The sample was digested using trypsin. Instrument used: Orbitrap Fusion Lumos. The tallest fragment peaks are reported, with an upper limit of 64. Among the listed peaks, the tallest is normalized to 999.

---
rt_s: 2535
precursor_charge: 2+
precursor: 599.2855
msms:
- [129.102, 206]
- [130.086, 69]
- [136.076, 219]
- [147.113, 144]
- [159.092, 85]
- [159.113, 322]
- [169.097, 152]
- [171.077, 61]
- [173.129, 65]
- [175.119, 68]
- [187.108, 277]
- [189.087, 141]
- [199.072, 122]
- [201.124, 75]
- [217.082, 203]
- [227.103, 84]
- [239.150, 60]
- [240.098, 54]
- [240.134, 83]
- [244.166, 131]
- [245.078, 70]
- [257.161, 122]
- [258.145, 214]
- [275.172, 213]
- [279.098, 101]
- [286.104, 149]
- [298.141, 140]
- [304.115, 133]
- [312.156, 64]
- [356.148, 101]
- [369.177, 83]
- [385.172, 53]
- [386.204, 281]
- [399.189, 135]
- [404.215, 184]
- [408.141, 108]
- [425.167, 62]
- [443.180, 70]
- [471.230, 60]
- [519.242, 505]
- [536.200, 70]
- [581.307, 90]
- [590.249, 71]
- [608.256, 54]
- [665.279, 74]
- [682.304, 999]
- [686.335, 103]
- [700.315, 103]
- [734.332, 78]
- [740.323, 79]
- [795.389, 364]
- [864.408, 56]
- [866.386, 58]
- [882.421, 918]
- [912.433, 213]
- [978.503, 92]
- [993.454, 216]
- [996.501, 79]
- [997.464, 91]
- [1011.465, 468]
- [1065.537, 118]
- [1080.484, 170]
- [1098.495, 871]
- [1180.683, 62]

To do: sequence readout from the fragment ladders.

The precursor sits at m/z 599.2855 with charge 2+, so the neutral mass is 1196.556 Da.

y series, reading in from the C-terminus, initial value water plus a proton (19.018):
y1 147.113: +128.095 = K
y2 275.172: +128.059 = Q
y3 404.215: +129.043 = E
y4 519.242: +115.027 = D
y5 682.304: +163.062 = Y
y6 795.389: +113.085 = L/I
y7 882.421: +87.032 = S
y8 1011.465: +129.044 = E
y9 1098.495: +87.030 = S
Delta mass, final y ion to intact peptide (MH+): 99.07 = V

We match the spectrum to VSESLYDEQK, calculated mass 1196.556 Da. These steps cannot tell L from I.

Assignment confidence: near certain
Ions assigned: 682.304 -> y5+ | 882.421 -> y7+ | 1098.495 -> y9+ | 519.242 -> y4+ | 1011.465 -> y8+ | 795.389 -> y6+ | 159.113 -> a2+ | 386.204 -> y3-H2O+ | 187.108 -> b2+ | 136.076 -> Imm-Y | 993.454 -> y8-H2O+ | 258.145 -> y2-NH3+ | 275.172 -> y2+ | 129.102 -> y1-H2O+ | 217.082 -> int(SE) | 404.215 -> y3+ | 1080.484 -> y9-H2O+ | 169.097 -> b2-H2O+ | 286.104 -> int(SES-H2O) | 147.113 -> y1+ | 189.087 -> int(SE-CO) | 298.141 -> b3-H2O+ | 304.115 -> int(SES) | 199.072 -> int(SE-H2O) | 257.161 -> y2-H2O+ | 408.141 -> int(YDE) | 279.098 -> int(YD) | 201.124 -> int(SL) | 665.279 -> y5-NH3+ | 536.200 -> int(YDEQ) | 245.078 -> int(DE) | 130.086 -> y1-NH3+ | 173.129 -> int(SL-CO) | 864.408 -> y7-H2O+ | 385.172 -> b4-H2O+